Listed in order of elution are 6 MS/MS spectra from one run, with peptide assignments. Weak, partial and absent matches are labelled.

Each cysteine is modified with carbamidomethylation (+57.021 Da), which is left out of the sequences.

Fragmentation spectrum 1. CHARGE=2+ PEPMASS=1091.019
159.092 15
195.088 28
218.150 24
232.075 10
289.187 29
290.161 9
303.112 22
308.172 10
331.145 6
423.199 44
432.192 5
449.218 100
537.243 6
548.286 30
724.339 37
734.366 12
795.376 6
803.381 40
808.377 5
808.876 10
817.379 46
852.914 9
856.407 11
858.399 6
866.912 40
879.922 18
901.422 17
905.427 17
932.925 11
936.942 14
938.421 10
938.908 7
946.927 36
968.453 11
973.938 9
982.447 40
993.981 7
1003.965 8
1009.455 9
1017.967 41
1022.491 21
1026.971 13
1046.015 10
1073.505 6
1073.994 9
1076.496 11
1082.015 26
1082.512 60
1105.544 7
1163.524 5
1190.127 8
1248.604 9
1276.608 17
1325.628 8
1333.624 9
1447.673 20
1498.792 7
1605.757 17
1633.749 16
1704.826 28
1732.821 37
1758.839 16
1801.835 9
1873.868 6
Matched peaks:
449.218 y_4+
1082.512 precursor-NH3++
817.379 b_14++
423.199 b_4+
1017.967 b_18++
866.912 b_15++
982.447 b_17++
724.339 b_13++
1732.821 b_15+
946.927 b_16++
548.286 y_5+
289.187 y_3+
195.088 b_2+
1704.826 a_15+
1082.015 precursor-H2O++
218.150 y_2+
303.112 internal CAA
1022.491 y_18++
1447.673 b_13+
879.922 y_15++
905.427 y_8+
1605.757 a_14+
1276.608 b_11+
1633.749 b_14+
1758.839 y_15+
159.092 imm(W)
734.366 y_6+
1076.496 b_9+
856.407 b_7+
308.172 b_3+
938.421 b_16-NH3++
232.075 internal CA
808.876 b_14-H2O++ isotope
973.938 b_17-NH3++
1009.455 b_18-NH3++
1333.624 b_12+
290.161 b_3-H2O+
1248.604 a_11+
1325.628 y_12+
1105.544 y_10+
993.981 y_17++
331.145 internal VCA
858.399 b_15-NH3++
537.243 b_5+
1873.868 y_16+
432.192 y_4-NH3+
1163.524 b_10+
808.377 b_14-H2O++
Proposed sequence: HGLDNYRGYSLGNWVCAAK, probability 99%
Chemical formula: C96H141N29O28S; Share of listed intensity explained: 84%; Backbone bonds with an ion: 16 of 18; Species: Gallus gallus

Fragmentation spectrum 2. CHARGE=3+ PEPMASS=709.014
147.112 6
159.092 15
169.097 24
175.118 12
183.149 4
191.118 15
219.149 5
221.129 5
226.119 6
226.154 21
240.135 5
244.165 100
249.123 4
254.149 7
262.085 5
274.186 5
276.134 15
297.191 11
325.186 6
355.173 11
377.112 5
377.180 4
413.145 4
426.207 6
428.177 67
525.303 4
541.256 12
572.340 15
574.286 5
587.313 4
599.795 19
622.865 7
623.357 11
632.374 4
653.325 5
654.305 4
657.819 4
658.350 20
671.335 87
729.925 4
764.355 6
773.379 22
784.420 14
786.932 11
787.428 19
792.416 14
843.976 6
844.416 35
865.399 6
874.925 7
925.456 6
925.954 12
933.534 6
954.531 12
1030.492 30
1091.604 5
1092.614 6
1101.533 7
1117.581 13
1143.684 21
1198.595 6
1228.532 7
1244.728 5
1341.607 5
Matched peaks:
244.165 y_2+
671.335 y_6+
428.177 internal PTND
226.154 y_2-H2O+
276.134 b_3+
784.420 y_7+
1117.581 y_10+
925.954 y_16++ isotope
954.531 y_9+
623.357 y_11++
874.925 y_15++
1228.532 b_11+
147.112 y_1+
925.456 y_16++
653.325 y_6-H2O+
1341.607 b_12+
377.112 internal TCD
574.286 y_5+
377.180 b_4+
654.305 y_6-NH3+
Proposed sequence: AGFTCDVEKYGLLPTNDPK, probability 99%
Chemical formula: C94H145N23O31S; Share of listed intensity explained: 47%; Backbone bonds with an ion: 11 of 18; Species: Caulobacter vibrioides
Looks chimeric with: AFPAWADASPEVR, 2+, precursor 708.85. Ions: y_1+ 175.118, y_2+ 274.186, y_5+ 587.313, y_6+ 658.350, y_7+ 773.379, y_8+ 844.416, y_9+ 1030.492, y_10+ 1101.533

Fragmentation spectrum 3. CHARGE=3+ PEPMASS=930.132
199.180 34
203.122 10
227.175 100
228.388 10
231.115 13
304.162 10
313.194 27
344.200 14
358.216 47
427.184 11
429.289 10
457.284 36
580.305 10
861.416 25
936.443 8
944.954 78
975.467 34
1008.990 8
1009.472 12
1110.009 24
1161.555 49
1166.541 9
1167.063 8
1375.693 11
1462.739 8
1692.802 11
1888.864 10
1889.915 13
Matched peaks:
227.175 b_2+
944.954 y_17++
1161.555 y_10+
358.216 b_3+
457.284 b_4+
975.467 y_8+
199.180 a_2+
861.416 y_7+
1110.009 y_21++
344.200 internal LMV
231.115 internal MV
1692.802 y_15+
1375.693 y_12+
427.184 internal PVDD
429.289 a_4+
203.122 internal MV-CO
580.305 y_4+
304.162 y_2+
1166.541 y_22++
1462.739 y_13+
936.443 y_17-NH3++
1008.990 y_19++
Proposed sequence: ILMVISDGAPVDDSTLSVNSGHYLER, probability 99%
Chemical formula: C120H194N32O42S; Share of listed intensity explained: 88%; Backbone bonds with an ion: 14 of 25; Species: Caulobacter vibrioides

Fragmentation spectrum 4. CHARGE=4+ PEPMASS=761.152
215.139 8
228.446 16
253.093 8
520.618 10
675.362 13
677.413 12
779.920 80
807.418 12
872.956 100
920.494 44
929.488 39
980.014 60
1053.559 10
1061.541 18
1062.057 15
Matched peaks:
872.956 y_15++
779.920 y_13++
980.014 y_17++
920.494 b_8+
929.488 y_16++
1061.541 y_18++
807.418 b_7+
253.093 internal HD
215.139 internal TI
Proposed sequence: AAIIHDWLYTIGEPGKREEADQIFLR, probability 60%

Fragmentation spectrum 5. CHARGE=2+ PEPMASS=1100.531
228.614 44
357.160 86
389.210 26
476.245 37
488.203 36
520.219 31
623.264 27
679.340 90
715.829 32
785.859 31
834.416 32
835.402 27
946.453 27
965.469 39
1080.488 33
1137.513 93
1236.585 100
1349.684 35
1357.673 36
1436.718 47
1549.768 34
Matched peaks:
1236.585 y_13+
1137.513 y_12+
357.160 internal PMQ
1436.718 y_15+
965.469 y_10+
476.245 y_5+
488.203 b_4+
1349.684 y_14+
1549.768 y_16+
1080.488 y_11+
834.416 y_9+
520.219 internal PMQY
946.453 b_8-H2O+
389.210 y_4+
Proposed sequence: MPMQYLSLVGDMGSTLSGGQK, probability 98%
Chemical formula: C93H154N24O31S3; Share of listed intensity explained: 70%; Backbone bonds with an ion: 11 of 20; Species: Caulobacter vibrioides

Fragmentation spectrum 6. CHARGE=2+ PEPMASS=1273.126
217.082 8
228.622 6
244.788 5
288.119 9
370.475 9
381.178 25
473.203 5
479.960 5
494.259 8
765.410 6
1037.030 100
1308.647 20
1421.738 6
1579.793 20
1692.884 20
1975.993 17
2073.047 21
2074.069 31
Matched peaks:
1037.030 y_19++
381.178 internal PPAD
2073.047 y_19+
1308.647 y_11+
1579.793 y_14+
1692.884 y_15+
1975.993 y_18+
288.119 b_3+
494.259 internal PPADI
217.082 b_2+
1421.738 y_12+
473.203 b_5+
Proposed sequence: TDAANPPADISALSFEEALSQLER, probability 90%
Chemical formula: C109H173N29O41; Share of listed intensity explained: 81%; Backbone bonds with an ion: 8 of 23; Species: Caulobacter vibrioides

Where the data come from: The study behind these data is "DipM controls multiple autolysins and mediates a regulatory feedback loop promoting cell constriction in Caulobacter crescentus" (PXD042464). Material from Caulobacter vibrioides was analysed. The study maps protein interaction partners of the cell-division regulator DipM and its autolysin targets in Caulobacter crescentus by crosslinking co-immunoprecipitation and mass spectrometry. These runs belong to the SdpA-FLAG bait experiment, in which the FLAG-tagged lytic transglycosylase SdpA is compared with an untagged SdpA control strain. Sample conditions: strain: NA1000 derivative; material: cells; extract: anti-FLAG co-immunoprecipitation after formaldehyde crosslinking. Protein digestion was performed with trypsin. Setup: Q Exactive Plus, HCD.